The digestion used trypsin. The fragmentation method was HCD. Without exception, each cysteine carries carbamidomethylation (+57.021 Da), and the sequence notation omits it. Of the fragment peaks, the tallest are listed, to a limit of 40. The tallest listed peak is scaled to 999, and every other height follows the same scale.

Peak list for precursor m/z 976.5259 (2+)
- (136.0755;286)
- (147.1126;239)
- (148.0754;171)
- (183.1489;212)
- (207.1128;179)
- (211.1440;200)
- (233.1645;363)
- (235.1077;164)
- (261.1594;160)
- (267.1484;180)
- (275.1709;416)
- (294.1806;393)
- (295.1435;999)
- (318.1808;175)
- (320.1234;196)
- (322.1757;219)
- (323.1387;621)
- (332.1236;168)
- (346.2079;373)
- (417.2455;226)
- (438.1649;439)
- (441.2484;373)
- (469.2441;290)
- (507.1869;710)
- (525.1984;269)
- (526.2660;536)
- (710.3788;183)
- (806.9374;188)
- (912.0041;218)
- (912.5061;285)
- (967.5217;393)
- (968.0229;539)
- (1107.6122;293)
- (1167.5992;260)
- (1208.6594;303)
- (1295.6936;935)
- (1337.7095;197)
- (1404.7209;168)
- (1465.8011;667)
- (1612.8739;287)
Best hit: no reliable match
Observed mass: 1951.037 Da